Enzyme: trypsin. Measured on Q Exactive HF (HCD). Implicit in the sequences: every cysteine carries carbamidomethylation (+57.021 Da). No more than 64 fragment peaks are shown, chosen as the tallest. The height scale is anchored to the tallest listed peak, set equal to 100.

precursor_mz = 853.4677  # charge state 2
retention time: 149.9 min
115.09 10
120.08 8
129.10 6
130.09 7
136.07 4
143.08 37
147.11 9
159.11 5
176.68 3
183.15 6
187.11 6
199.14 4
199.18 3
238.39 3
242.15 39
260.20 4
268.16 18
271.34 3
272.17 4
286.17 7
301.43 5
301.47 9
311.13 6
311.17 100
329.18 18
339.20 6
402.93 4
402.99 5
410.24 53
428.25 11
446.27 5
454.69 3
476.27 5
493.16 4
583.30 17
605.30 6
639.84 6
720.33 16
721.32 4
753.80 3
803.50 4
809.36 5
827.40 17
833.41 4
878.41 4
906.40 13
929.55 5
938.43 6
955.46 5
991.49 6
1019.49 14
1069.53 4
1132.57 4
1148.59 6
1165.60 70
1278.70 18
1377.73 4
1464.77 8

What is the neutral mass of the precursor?
From (m/z − 1.00728) × 2 we get 1704.921 Da.

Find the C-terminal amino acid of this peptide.
K (lysine).

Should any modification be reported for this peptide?
Affirmative: carbamylation on the N-terminus.

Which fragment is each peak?
y1 at 147.11, y2 at 260.20, y3 at 446.27, y6 at 827.40, y7 at 955.46, y9 at 1165.60, y9^2 at 583.30, y10 at 1278.70, y10^2 at 639.84, y11 at 1377.73, y12 at 1464.77, b1 at 143.08, b2 at 242.15, b3 at 329.18, b4 at 428.25, y1-H2O at 129.10, y1-NH3 at 130.09, y7-NH3 at 938.43, b3-H2O at 311.17, b4-H2O at 410.24, a1 at 115.09, int VS-CO at 159.11, int VS at 187.11, int VSV-H2O at 268.16, int VSV at 286.17, int PIQ at 339.20, int PIQHE at 605.30, int PIQHED at 720.33

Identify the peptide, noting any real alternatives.
[Carbamyl]-VVSVLPIQHEDWLK
Confidence: 85%
Other possibilities: n/a